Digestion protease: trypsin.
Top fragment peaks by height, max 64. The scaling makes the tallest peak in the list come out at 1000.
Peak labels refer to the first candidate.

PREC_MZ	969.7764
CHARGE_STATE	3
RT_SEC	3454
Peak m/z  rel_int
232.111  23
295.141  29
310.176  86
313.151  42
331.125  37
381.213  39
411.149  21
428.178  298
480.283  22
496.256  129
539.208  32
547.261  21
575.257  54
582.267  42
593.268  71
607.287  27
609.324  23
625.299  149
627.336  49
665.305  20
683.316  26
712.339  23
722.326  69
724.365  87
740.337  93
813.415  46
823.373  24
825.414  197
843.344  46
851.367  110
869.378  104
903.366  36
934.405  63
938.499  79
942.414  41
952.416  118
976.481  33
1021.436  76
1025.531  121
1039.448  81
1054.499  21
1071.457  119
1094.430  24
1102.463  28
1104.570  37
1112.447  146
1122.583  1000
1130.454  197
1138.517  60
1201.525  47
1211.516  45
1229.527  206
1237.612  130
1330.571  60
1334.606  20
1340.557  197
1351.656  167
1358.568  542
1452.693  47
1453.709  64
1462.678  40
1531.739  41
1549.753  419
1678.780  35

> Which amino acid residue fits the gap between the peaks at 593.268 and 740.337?
The peaks are 147.069 apart, matching phenylalanine (F) with residue mass 147.068.

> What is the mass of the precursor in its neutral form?
Applying (m/z − 1.00728) × 3 yields 2906.307 Da.

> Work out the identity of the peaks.
y2: 310.176
y4^2: 313.151
internal TND: 331.125
internal PTND: 428.178
y3: 496.256
b6-18: 575.257
internal PAHFE: 582.267
b6: 593.268
y4-18: 607.287
y4: 625.299
internal PSLTVE: 627.336
internal PAHFET: 683.316
a7: 712.339
b7-18: 722.326
y5: 724.365
b7: 740.337
y6: 825.414
b8-18: 851.367
b8: 869.378
y7: 938.499
b9-18: 952.416
y8: 1025.531
a10: 1102.463
y9-18: 1104.570
b10-18: 1112.447
y9: 1122.583
b10: 1130.454
a11: 1201.525
b11-18: 1211.516
b11: 1229.527
y10: 1237.612
a12: 1330.571
b12-18: 1340.557
y11: 1351.656
b12: 1358.568
y12: 1452.693
y12 M+1: 1453.709
y13-18: 1531.739
y13: 1549.753

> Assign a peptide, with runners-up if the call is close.
ESAPAHFETC[Carbamidomethyl]VEPTNDPSLTVEWYK
Match confidence: 99%
Alternatives: n/a

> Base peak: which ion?
Peak at m/z 1122.583, assigned y9: the last 9 residues (PSLTVEWYK), charge 1+.

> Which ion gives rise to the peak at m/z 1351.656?
The identity of the m/z 1351.656 peak is y11: the last 11 residues (NDPSLTVEWYK), charge 1+.

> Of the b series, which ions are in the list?
b6, b7, b8, b10, b11 and b12.

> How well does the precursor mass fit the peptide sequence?
The m/z calculates to 969.7762, so the error is +0.2 ppm.